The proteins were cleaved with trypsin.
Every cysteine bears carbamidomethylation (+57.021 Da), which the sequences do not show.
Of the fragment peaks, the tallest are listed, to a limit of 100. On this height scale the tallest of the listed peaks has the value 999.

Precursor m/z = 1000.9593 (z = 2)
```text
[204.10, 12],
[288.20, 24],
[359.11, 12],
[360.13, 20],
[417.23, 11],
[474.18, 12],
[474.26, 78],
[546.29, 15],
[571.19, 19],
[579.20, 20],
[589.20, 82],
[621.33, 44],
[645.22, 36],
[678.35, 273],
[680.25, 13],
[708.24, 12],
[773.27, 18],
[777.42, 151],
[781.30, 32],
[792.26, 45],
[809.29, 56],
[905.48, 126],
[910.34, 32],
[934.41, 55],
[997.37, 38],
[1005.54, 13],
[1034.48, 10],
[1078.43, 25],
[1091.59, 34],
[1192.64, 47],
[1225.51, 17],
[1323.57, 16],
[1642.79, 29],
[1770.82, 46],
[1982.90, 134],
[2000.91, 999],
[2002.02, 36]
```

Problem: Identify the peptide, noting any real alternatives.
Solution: TEENDGYTSVQVGFGEIR
Estimated probability: 99%
Other contenders: -

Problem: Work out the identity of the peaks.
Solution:
- 288.20: y2
- 474.26: y4
- 621.33: y5
- 678.35: y6
- 777.42: y7
- 905.48: y8
- 1091.59: y10
- 546.29: y10++
- 1192.64: y11
- 1770.82: y16
- 360.13: b3
- 474.18: b4
- 589.20: b5
- 809.29: b7
- 910.34: b8
- 997.37: b9
- 1323.57: b12
- 571.19: b5-H2O
- 792.26: b7-NH3
- 1078.43: b10-H2O
- 781.30: a7
- 2000.91: precursor

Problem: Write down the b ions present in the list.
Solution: b3, b4, b5, b7, b8, b9 and b12.

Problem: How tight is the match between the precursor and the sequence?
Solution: theoretical_mz=1000.9634; error=-4.1 ppm.